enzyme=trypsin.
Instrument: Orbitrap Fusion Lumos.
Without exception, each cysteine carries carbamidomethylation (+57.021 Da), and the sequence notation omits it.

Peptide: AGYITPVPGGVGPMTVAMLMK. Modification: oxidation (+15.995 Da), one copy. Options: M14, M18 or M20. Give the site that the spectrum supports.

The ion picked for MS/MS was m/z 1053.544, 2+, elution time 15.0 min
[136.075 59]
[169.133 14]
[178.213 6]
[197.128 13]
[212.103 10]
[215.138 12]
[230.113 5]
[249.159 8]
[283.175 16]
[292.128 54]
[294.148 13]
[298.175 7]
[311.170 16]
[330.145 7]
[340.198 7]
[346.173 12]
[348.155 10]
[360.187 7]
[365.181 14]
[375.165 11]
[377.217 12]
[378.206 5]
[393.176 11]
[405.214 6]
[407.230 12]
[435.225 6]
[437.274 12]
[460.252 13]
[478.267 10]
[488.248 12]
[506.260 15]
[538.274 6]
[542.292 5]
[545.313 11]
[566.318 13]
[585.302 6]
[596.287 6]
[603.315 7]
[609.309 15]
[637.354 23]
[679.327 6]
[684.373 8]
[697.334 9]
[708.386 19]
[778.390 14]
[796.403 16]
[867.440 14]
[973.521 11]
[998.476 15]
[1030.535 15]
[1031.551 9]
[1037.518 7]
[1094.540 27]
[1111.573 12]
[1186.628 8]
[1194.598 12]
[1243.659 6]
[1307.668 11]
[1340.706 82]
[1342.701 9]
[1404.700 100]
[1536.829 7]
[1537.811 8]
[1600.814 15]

A modification at M20 accounts for y2 at 294.148 and y3 at 407.230, whereas one at M18 does not. Modification at M20 explains y2 at 294.148, y5 at 609.309 and y6 at 708.386; modification at M14 does not. M20 bears the modification, and the peptide is AGYITPVPGGVGPMTVAMLM[Oxidation]K.

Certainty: 99%
Peak assignments: immonium Y 136.08; int PV-CO 169.13; int PV 197.13; int PGG 212.10; int IT 215.14; b3 292.13; y2 294.15; int TPV 298.18; int VPGG 311.17; int PMT 330.15; a4 377.22; b4 405.21; y3 407.23; int GYIT 435.23; a5 478.27; b5-H2O 488.25; b5 506.26; y4 538.27; y5-CH4SO 545.31; b6-H2O 585.30; b6 603.32; y5 609.31; b7-H2O 684.37; y6 708.39; y9-CH4SO 973.52; y10-CH4SO 1030.54; y9 1037.52; y10 1094.54; y12-CH4SO 1186.63; y13-CH4SO 1243.66; y13 1307.67; y14-CH4SO 1340.71; y14 1404.70; y16-CH4SO 1536.83; y16 1600.81